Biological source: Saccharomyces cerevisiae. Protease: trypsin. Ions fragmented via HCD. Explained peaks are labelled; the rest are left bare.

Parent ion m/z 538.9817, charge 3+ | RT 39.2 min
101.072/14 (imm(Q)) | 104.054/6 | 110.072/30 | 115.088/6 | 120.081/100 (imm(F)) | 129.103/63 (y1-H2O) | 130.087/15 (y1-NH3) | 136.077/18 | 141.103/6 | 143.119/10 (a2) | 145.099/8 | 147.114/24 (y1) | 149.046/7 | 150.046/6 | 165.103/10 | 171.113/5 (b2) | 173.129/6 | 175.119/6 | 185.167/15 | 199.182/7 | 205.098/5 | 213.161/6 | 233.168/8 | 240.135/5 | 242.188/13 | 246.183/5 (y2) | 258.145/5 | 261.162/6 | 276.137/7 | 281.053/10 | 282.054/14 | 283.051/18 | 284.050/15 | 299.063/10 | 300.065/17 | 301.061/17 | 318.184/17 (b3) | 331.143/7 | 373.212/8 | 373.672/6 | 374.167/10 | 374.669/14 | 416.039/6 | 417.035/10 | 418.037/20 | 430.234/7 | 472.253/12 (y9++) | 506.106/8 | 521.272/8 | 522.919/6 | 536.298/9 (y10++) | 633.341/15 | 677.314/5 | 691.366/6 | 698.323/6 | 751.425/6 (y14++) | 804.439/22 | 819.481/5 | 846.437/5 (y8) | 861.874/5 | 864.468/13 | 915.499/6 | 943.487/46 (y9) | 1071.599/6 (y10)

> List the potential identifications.
LGFILKPSNQEAAVK
Match confidence: 99%

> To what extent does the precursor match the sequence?
From the calculated m/z, 538.9786, an error of +5.7 ppm follows.

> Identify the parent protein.
tRNA-splicing endonuclease subunit SEN54 (SEN54, Q02825), residues 189 to 203.